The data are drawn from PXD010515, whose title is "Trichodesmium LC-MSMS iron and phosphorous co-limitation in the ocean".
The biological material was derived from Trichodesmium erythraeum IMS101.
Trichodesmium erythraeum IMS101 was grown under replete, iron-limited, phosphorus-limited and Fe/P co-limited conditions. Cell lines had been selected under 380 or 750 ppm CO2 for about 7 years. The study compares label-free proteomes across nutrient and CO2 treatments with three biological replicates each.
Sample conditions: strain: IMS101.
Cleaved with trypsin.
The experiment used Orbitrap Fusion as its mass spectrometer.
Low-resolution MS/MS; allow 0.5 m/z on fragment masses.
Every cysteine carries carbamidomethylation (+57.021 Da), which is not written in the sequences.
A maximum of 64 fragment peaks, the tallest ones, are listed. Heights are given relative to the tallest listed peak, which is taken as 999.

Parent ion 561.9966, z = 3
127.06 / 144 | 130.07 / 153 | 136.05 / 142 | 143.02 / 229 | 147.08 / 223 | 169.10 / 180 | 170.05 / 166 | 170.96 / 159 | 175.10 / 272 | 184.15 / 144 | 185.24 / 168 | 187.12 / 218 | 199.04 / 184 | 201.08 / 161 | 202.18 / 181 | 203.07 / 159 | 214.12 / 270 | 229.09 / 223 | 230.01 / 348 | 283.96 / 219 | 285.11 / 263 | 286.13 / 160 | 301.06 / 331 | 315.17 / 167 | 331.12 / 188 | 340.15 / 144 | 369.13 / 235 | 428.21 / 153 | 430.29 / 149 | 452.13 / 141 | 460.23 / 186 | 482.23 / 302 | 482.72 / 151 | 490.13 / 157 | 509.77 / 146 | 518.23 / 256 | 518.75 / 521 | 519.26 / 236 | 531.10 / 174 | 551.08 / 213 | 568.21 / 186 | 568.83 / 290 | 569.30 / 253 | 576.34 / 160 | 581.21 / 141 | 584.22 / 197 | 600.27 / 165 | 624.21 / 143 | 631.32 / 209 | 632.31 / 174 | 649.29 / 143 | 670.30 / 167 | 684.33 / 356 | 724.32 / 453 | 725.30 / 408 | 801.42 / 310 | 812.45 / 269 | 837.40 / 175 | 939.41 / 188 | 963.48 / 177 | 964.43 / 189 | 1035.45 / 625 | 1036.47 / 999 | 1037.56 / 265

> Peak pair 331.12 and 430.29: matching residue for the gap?
The two peaks differ by 99.17; this matches valine (V), residue mass 99.07.

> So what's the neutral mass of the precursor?
1682.968 Da, where the mass equals 3 times (m/z − 1.00728).

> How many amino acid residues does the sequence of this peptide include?
Its length is 16 residues.

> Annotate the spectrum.
y1 +K = 147.08, y3 +LA = 331.12, y4 +V = 430.29, y6 +SN = 631.32, y8 +GL = 801.42, b3 +RIV = 369.13, b3²⁺ = 185.24, b4 +I = 482.23, b5 +S = 569.30, b5²⁺ = 285.11, b6 +D = 684.33, b7 +Q = 812.45, y2-NH3 = 201.08, b10-H2O²⁺ = 518.23

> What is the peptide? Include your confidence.
1. RIVISDQAGLSNVLAK 99%

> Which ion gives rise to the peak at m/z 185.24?
m/z 185.24, ion b3²⁺, the first 3 residues (RIV), charge 2+.

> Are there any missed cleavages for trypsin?
Missed sites: 1, after R1.